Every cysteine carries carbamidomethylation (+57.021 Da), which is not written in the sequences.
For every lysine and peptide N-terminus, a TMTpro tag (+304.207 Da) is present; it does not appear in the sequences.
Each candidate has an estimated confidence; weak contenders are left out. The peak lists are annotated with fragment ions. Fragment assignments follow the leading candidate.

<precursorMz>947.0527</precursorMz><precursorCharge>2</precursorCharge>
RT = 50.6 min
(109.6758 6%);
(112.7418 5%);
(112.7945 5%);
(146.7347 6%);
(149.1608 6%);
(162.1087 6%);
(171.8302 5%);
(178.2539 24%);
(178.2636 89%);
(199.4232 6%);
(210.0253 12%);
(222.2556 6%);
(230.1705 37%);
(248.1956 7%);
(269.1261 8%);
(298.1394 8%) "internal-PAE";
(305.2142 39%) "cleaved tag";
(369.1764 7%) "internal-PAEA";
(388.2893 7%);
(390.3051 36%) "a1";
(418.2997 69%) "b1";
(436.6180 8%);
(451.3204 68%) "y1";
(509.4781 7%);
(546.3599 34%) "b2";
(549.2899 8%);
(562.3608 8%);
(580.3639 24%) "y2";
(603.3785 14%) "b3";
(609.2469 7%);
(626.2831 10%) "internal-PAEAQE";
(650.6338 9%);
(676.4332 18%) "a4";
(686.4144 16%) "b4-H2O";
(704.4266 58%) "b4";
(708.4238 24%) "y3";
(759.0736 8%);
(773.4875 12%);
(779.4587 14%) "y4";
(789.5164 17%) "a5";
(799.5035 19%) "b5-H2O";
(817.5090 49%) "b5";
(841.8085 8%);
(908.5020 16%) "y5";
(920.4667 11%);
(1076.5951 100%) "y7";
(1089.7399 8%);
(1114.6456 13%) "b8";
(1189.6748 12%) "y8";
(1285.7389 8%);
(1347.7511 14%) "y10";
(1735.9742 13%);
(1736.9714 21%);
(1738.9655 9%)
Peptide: LQGTLPAEAQEK (99%)
Chemical formula: C71[13C]14H143N17[15N]4O26
Error: +2.3 ppm
Share of listed intensity explained: 64%
Bonds covered: 10 of 11
From protein: Complement C5 (C5, P06684)
Location: 1133-1144
Order taken from the database: P6-A7

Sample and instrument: Sample organism: Mus musculus. Conditions of this sample: material: heart. Proteins were digested with trypsin. MS instrument: Orbitrap Fusion Lumos | fragmentation: HCD.